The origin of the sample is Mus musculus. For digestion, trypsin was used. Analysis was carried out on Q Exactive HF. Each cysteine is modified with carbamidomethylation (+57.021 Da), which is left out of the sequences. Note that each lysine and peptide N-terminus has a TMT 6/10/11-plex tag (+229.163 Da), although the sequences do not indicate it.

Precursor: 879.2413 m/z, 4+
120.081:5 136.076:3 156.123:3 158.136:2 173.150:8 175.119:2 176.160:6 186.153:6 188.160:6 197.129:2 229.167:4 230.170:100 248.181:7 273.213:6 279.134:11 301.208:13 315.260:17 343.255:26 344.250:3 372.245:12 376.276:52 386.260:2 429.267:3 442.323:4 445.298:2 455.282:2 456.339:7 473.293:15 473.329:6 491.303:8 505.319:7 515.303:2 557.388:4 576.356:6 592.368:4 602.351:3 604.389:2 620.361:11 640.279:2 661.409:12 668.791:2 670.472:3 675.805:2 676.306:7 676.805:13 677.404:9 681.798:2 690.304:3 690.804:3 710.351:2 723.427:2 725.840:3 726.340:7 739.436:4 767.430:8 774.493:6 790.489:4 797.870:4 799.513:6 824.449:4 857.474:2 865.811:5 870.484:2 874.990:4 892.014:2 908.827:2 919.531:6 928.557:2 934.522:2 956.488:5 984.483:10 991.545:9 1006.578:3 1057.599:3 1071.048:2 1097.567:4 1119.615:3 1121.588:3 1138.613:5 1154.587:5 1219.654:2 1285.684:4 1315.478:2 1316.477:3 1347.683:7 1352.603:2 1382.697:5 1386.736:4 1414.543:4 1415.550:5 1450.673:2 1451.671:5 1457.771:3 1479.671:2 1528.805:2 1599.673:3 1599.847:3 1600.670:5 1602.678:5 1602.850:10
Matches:
1) LITLEEEMTKYKPESDELTAEK: secure
Mods: only the fixed ones
Chemical formula: C145[13C]16H265N29[15N]4O50S
Theoretical neutral mass: 3512.9347 Da
Mass error: +0.4 ppm
Intensity explained: 42%
Bonds covered: 15 of 21
Protein's organism: Mus musculus
Neutral mass: 3512.936 Da
Order not fixed by the main ion series: M8-K12, P13-E14, S15-D16
What each peak is: 376.276 y1, 505.319 y2, 576.356 y3, 677.404 y4, 790.489 y5, 919.531 y6, 1121.588 y8, 1347.683 y10, 343.255 b1, 456.339 b2, 557.388 b3, 670.472 b4, 799.513 b5, 928.557 b6, 1057.599 b7, 865.811 b16^3+, 908.827 b17^3+, 315.260 a1, 874.990 parent-17^4+, 136.076 Y immonium, 230.170 intact tag